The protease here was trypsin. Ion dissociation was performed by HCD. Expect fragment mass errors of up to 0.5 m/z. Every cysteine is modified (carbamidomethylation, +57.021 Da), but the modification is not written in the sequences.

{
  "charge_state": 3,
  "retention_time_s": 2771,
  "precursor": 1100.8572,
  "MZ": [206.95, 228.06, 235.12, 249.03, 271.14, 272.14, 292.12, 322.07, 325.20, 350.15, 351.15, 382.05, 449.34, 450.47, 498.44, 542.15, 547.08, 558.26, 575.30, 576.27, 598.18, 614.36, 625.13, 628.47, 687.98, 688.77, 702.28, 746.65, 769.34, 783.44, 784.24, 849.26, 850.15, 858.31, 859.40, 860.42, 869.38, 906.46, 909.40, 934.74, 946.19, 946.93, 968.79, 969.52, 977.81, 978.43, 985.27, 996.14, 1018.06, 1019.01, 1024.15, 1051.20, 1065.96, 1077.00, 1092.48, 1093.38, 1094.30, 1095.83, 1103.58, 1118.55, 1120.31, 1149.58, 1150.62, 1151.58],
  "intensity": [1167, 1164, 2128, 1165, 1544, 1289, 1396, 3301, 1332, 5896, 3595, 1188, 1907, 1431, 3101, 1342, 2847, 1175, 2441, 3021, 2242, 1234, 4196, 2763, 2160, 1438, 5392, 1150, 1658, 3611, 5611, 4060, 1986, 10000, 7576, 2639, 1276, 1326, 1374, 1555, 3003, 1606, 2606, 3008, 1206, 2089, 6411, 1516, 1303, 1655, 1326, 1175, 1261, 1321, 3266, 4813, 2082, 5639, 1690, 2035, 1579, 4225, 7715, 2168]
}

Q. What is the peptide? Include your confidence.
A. {"YWVQHCEDHFYMIGSVVGPHPYPQVVR": "99%"}

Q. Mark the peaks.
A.
* 322.07 = a(2)+
* 350.15 = b(2)+
* 449.34 = b(3)+
* 575.30 = y(10)++
* 598.18 = y(5)+
* 628.47 = b(9)++
* 746.65 = y(14)++
* 783.44 = b(11)++
* 849.26 = b(12)++
* 858.31 = y(7)+
* 977.81 = b(15)++
* 985.27 = b(7)-H2O+
* 1018.06 = b(16)-H2O++
* 1092.48 = y(9)+
* 1118.55 = b(8)+
* 1149.58 = y(10)+

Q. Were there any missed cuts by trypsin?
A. Count: 0.

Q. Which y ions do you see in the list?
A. y5, y7, y9, y10 and y14.

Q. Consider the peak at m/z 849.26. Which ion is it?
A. m/z 849.26 corresponds to b(12)++, i.e. the first 12 residues (YWVQHCEDHFYM), charge 2+.